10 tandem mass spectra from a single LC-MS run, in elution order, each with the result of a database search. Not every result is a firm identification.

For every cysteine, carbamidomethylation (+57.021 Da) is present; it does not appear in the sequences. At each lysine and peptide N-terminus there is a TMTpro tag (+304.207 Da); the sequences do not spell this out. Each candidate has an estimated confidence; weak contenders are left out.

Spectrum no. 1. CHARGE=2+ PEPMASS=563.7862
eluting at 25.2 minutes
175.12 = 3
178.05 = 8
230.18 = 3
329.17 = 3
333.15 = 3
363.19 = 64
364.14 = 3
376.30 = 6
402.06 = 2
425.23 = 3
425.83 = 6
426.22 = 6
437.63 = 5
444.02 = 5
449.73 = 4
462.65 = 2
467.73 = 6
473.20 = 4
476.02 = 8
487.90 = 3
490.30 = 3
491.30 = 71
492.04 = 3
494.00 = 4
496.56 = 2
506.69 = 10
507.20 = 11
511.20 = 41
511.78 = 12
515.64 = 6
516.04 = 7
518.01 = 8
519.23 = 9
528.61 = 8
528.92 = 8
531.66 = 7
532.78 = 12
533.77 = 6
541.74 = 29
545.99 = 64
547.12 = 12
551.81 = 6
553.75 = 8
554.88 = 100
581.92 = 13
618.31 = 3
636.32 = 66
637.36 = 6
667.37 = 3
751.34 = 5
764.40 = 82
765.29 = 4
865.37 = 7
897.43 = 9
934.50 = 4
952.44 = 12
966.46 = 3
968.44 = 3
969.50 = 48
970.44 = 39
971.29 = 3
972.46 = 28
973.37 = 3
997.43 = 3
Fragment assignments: 175.12 [y1] | 363.19 [y3] | 364.14 [y3 13C] | 376.30 [b1] | 473.20 [b2-H2O] | 491.30 [b2] | 554.88 [precursor-H2O++] | 618.31 [y6-H2O] | 636.32 [y6] | 637.36 [y6 13C] | 751.34 [y7] | 764.40 [b5] | 765.29 [b5 13C] | 865.37 [b6] | 934.50 [b7-H2O] | 952.44 [b7]
ID: ADTGDTSR
Probability: 65%
Competing matches: other, 35%

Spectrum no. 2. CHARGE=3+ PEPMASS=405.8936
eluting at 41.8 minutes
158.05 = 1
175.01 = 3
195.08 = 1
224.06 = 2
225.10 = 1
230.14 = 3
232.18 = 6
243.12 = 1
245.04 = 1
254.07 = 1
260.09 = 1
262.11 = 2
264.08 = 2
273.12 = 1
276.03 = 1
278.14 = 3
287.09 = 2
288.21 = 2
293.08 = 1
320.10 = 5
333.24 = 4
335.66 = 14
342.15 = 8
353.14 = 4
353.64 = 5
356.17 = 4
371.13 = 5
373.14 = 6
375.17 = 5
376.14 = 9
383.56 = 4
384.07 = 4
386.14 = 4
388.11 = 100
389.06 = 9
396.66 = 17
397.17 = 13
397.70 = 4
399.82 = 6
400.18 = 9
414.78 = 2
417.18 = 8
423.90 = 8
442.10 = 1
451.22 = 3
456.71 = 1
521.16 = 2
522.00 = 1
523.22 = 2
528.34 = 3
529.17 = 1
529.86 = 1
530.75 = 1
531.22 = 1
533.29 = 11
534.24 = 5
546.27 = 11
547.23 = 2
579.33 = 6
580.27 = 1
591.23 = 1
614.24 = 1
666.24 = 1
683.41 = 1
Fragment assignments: 175.01 [y1] | 335.66 [b3++] | 342.15 [y5++] | 376.14 [a1] | 417.18 [y3] | 533.29 [b2] | 546.27 [y4] | 547.23 [y4 13C]
ID: VEHELER
Probability: 80%
Competing matches: other, 20%

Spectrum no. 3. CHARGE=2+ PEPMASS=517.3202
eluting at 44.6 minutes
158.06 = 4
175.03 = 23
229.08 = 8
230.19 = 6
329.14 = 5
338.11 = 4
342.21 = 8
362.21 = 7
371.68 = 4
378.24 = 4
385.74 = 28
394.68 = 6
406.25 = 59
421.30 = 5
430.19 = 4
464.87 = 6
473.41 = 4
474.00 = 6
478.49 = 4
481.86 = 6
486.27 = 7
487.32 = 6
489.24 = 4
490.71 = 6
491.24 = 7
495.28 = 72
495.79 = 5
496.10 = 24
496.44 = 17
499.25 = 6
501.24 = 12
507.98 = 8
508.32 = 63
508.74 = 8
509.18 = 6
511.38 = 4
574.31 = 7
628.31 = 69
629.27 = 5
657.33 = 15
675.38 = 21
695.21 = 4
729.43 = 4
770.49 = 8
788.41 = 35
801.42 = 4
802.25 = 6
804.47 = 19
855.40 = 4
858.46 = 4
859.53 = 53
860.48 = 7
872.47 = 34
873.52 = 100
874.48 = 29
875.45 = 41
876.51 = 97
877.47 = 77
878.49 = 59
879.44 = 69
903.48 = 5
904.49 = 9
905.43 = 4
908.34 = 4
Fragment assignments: 158.06 [y1-NH3] | 175.03 [y1] | 229.08 [y2-NH3] | 342.21 [y3-NH3] | 378.24 [a1] | 406.25 [b1] | 508.32 [precursor-H2O++] | 574.31 [b3] | 628.31 [y6] | 629.27 [y6 13C] | 657.33 [b4-H2O] | 675.38 [b4] | 770.49 [b5-H2O] | 788.41 [b5] | 859.53 [b6] | 860.48 [b6 13C]
ID: TPATLAR
Probability: 65%
Competing matches: other, 35%

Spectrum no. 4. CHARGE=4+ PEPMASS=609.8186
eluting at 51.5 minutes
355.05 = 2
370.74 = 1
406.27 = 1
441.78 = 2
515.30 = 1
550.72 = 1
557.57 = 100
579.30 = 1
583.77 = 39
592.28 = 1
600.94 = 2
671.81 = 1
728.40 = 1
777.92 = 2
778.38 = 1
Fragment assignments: none
ID: M[+15.9949]SPFTGSATRTPDWRHLR
Probability: 55%
Competing matches: other, 45%

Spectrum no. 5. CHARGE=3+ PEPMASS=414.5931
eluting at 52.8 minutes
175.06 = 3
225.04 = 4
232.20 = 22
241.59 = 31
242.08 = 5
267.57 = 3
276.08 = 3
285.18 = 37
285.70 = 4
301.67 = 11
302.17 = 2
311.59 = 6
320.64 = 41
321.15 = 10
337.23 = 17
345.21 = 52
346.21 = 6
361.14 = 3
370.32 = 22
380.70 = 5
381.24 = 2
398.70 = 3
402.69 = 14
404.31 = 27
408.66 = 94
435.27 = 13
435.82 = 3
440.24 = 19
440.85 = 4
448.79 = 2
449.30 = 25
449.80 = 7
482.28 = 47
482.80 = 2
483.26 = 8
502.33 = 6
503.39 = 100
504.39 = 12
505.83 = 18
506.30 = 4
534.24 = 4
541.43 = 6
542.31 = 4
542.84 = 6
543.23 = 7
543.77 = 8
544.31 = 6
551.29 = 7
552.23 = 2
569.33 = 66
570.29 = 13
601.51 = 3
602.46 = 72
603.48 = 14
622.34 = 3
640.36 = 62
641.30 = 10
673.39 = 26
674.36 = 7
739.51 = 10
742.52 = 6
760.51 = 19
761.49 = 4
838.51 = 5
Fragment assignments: 175.06 [y1] | 232.20 [y2] | 241.59 [y4++] | 285.18 [y5++] | 320.64 [y6++] | 337.23 [b4++] | 345.21 [y3] | 370.32 [y7++] | 404.31 [b1] | 408.66 [precursor-H2O+++] | 440.24 [b6-H2O++] | 449.30 [b6++] | 482.28 [y4] | 503.39 [b2] | 504.39 [b2 13C] | 505.83 [b7++] | 551.29 [y5-H2O] | 552.23 [y5-H2O 13C] | 569.33 [y5] | 570.29 [y5 13C] | 602.46 [b3] | 603.48 [b3 13C] | 622.34 [y6-H2O] | 640.36 [y6] | 641.30 [y6 13C] | 673.39 [b4] | 674.36 [b4 13C] | 739.51 [y7] | 742.52 [b5-H2O] | 760.51 [b5] | 761.49 [b5 13C] | 838.51 [y8]
ID: VVVASHLGR
Probability: 90%
Error: -0.1 ppm
Matched intensity: 83%

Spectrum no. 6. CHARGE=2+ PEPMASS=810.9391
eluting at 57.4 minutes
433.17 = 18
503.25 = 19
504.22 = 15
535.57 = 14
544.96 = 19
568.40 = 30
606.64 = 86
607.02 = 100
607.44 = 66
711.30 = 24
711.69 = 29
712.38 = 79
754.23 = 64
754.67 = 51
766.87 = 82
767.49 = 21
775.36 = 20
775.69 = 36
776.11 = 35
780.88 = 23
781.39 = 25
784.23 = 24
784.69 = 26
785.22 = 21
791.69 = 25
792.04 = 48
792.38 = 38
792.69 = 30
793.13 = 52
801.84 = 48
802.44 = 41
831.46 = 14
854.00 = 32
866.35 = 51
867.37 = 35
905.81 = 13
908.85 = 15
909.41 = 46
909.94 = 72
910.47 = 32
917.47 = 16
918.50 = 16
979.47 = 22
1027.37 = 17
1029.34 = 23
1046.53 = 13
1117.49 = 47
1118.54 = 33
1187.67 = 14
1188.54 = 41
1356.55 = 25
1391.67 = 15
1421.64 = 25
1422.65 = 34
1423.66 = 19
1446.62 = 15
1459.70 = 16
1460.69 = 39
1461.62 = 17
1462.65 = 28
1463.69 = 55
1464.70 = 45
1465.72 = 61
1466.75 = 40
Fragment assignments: none
ID: unidentified

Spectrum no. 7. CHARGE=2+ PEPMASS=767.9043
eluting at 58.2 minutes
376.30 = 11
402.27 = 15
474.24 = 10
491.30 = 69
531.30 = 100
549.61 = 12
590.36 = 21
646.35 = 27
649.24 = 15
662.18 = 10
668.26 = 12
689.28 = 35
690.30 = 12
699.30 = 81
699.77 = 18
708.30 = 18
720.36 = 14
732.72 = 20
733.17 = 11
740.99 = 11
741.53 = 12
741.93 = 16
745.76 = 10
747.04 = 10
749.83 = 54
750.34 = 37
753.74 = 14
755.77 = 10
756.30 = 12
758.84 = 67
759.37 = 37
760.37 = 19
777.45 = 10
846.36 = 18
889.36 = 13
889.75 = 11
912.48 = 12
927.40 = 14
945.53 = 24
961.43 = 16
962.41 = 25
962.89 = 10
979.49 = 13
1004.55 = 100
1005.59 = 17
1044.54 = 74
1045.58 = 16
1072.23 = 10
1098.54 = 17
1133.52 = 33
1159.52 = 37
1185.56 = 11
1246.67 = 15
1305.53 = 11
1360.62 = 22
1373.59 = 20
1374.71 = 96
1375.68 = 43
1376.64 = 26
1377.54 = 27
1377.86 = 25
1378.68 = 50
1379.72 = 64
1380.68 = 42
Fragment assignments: none
ID: no peptide assigned

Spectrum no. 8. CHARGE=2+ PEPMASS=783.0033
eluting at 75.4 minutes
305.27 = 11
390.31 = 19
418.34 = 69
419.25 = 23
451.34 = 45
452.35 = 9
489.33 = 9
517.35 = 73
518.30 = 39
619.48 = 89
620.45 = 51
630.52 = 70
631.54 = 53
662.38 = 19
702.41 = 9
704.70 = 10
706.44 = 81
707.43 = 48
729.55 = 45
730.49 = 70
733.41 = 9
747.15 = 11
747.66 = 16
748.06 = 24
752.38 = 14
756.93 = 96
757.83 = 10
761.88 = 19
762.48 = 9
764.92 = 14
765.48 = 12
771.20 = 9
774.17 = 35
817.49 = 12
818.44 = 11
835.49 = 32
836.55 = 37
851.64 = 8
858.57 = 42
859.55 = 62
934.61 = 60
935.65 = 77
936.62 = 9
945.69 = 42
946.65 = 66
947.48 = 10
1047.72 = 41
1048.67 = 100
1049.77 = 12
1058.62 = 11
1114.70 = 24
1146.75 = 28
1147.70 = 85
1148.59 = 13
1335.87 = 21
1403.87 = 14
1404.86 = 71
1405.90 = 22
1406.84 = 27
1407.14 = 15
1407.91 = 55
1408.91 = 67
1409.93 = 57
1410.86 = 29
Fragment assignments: 390.31 [a1] | 418.34 [b1] | 419.25 [b1 13C] | 451.34 [y1] | 452.35 [y1 13C] | 489.33 [a2] | 517.35 [b2] | 619.48 [y3] | 630.52 [b3] | 706.44 [y4] | 707.43 [y4 13C] | 729.55 [b4] | 817.49 [y5-H2O] | 835.49 [y5] | 858.57 [b5] | 934.61 [y6] | 945.69 [b6] | 1047.72 [y7] | 1146.75 [y8]
ID: LVIVESPAK selected as M+1
Probability: 90%
Matched intensity: 37%

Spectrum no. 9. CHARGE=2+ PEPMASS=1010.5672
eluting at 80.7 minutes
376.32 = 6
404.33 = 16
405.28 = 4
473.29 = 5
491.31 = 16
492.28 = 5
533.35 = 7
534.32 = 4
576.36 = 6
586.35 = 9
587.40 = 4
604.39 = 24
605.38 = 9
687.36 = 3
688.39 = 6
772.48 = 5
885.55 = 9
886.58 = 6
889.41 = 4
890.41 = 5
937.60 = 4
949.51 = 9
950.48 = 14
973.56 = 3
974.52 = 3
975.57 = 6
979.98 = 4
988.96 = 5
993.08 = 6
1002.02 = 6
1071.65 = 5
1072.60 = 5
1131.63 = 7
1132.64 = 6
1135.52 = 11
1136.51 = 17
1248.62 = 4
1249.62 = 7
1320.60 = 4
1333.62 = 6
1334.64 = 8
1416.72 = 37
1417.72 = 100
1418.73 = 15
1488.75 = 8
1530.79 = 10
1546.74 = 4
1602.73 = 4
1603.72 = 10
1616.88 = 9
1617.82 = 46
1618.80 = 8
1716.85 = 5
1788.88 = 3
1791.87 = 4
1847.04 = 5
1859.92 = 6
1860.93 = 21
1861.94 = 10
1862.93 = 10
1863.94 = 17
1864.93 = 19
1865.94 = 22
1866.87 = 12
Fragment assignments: none
ID: no peptide assigned

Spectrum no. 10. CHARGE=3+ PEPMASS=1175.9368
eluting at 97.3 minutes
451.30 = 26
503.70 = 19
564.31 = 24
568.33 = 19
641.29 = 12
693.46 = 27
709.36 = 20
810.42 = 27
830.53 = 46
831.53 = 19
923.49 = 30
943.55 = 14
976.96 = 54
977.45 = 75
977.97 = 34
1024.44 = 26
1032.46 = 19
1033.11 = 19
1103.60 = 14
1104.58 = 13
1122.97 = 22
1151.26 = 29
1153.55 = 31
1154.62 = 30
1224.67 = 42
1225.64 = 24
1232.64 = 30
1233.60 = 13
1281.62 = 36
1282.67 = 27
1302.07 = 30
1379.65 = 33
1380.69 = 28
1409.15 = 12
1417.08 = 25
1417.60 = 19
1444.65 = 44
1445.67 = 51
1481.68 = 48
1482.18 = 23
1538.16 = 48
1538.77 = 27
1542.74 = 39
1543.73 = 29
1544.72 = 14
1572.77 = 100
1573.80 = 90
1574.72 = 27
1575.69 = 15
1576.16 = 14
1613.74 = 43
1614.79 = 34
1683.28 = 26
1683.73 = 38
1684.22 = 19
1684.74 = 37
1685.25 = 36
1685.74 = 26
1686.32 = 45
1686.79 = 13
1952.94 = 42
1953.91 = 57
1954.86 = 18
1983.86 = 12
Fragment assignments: none
ID: unknown

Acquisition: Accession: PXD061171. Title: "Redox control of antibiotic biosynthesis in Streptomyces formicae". The sample is from Streptomyces formicae. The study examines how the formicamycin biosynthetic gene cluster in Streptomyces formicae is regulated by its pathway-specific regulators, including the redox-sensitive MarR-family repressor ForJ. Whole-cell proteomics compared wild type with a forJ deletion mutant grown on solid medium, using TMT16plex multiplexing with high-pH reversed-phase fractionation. The sample: material: whole-cell biomass; medium: SFM agar; time: 5 days growth. The protease used was trypsin. These are CID spectra acquired on Orbitrap Eclipse. Fragments were measured at unit resolution, so match them within 0.5 m/z.